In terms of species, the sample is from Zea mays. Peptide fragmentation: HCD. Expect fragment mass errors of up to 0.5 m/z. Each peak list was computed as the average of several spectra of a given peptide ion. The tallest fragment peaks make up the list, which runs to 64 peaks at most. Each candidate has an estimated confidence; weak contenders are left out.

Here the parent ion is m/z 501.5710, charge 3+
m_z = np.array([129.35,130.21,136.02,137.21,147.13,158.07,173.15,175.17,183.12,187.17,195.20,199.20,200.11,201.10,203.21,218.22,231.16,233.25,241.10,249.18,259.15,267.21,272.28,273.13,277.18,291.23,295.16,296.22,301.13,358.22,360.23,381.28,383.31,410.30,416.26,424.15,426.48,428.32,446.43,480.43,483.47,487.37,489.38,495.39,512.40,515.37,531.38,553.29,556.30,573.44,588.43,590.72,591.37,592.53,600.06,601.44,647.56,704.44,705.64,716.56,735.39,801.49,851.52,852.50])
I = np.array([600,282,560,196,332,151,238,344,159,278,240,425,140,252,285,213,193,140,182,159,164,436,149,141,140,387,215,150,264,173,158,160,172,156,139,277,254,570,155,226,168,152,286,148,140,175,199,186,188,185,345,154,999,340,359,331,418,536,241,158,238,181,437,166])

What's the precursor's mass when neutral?
Multiplying (m/z − 1.00728) by 3 gives a neutral mass of 1501.691 Da.

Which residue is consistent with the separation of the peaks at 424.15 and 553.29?
The residue mass of glutamate (E) is 129.04, which matches the gap of 129.14.

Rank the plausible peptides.
  M[Oxidation]FEEVFIYHGSK | 99%

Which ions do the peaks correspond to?
y5+ 591.37; y4+ 428.32; Imm-Y 136.02; y6+ 704.44; y7+ 851.52; a2+ 267.21; y3+ 291.23; y5+ M+1 592.53; y1+ 147.13; b3+ 424.15; y7++ 426.48; y6+ M+1 705.64; b2+ 295.16; b4+ 553.29; y7+ M+1 852.50; y4-H2O+ 410.30; b2-H2O+ or b4++ 277.18

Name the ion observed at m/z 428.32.
m/z 428.32 is y4+: the last 4 residues (HGSK), charge 1+.